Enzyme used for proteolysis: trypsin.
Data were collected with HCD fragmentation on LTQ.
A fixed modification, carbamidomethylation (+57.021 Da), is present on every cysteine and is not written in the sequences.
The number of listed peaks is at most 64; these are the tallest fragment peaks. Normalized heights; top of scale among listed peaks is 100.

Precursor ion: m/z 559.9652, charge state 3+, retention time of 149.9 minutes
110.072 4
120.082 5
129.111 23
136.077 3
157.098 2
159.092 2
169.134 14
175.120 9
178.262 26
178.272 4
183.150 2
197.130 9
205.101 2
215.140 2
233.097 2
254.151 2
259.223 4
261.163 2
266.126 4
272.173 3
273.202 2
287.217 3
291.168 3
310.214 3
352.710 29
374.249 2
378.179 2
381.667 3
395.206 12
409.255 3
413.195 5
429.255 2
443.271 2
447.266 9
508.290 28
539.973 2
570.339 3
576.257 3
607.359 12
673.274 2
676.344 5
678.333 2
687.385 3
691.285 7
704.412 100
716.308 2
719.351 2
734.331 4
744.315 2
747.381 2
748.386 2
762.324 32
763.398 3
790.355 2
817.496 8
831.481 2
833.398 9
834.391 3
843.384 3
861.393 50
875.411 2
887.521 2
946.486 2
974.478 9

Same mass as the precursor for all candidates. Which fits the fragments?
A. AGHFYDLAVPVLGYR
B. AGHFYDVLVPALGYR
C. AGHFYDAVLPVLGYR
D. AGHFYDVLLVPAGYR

C, that is, AGHFYDAVLPVLGYR. A count of matched b and y ions gives 12 for A, 8 for B, 16 for C and 7 for D.

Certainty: 99%
Fragment matches: y1 at 175.12; y3 at 395.21; y4 at 508.29; y5 at 607.36; y6 at 704.41; y6^2 at 352.71; y7 at 817.50; y7^2 at 409.26; b3 at 266.13; b4 at 413.20; b5 at 576.26; b6 at 691.29; b7 at 762.32; b7^2 at 381.67; b8 at 861.39; b9 at 974.48; y3-NH3 at 378.18; y6-NH3 at 687.39; b6-H2O at 673.27; b7-H2O at 744.32; b8-H2O at 843.38; a7 at 734.33; a8 at 833.40; a9 at 946.49; int(PV-CO) at 169.13; int(PV) at 197.13; int(VLP) at 310.21; H immonium at 110.07; F immonium at 120.08; Y immonium at 136.08